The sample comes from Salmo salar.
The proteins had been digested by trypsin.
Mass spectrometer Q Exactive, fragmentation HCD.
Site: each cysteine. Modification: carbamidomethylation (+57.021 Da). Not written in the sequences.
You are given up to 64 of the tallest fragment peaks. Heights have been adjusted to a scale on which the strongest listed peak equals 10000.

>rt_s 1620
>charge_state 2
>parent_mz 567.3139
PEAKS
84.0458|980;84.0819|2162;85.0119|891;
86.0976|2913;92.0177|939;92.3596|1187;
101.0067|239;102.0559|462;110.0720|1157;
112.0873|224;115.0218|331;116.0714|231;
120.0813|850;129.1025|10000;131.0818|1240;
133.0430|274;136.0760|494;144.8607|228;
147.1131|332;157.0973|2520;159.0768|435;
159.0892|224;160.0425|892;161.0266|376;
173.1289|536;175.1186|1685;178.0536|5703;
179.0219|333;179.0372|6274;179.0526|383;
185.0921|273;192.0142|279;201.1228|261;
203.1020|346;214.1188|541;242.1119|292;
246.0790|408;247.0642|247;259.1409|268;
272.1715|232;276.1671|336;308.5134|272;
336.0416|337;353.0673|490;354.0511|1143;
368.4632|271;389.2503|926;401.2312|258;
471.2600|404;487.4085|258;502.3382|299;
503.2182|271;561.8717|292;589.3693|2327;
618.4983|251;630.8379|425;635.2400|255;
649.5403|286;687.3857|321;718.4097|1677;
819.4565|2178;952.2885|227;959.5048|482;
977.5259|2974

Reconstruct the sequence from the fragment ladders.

The precursor is at m/z 567.3139, its charge is 2+, and its neutral mass is 1132.613 Da.

y series, read from the C-terminus, beginning at water plus a proton (19.018):
y1 175.1186: +156.1008 = R
y2 276.1671: +101.0485 = T
y3 389.2503: +113.0832 = L/I
y4 502.3382: +113.0879 = L/I
y5 589.3693: +87.0311 = S
y6 718.4097: +129.0404 = E
y7 819.4565: +101.0468 = T
y9 977.5259: +158.0694 = a gap that may be A + S, or G + T (this step gives no order)
From the end of the y ladder to the whole peptide (MH+): 156.09 = a gap that may be R, or G + V (this step gives no order)

b series, reading in from the N-terminus, initial value a proton (1.007):
b 157.0973: +156.0900 = a gap that may be R, or G + V (this step gives no order)
b 214.1188: +57.0215 = G
b 959.5048: +745.3860 = an unassigned stretch
The gap from the last b ion to the whole peptide (MH+, less water) is 156.11, which corresponds to R

Across the two ladders, b 214.1188 to the complement of y 819.4565: 101.05 = T

What the steps support is {156.0900}GTTESLLTR; they leave the rest open. Read L as L or I.

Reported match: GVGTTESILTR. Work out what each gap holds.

The gap of 156.0900 is GV, calculated 156.090.
The whole peptide comes to 1132.609 Da, against 1132.613 measured.

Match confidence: near certain
Peak assignments: 129.1025 a2, 977.5259 y9, 86.0976 imm L/I, 157.0973 b2, 589.3693 y5, 819.4565 y7, 175.1186 y1, 718.4097 y6, 131.0818 GT-28 internal, 84.0458 imm E-18, 389.2503 y3, 214.1188 b3, 173.1289 SI-28 internal, 959.5048 b10, 102.0559 imm E, 159.0768 GT internal, 203.1020 TT internal, 276.1671 y2, 502.3382 y4, 185.0921 TT-18 internal, 259.1409 y2-17, 201.1228 SI internal, 401.2312 y7-18^2, 112.0873 imm R-17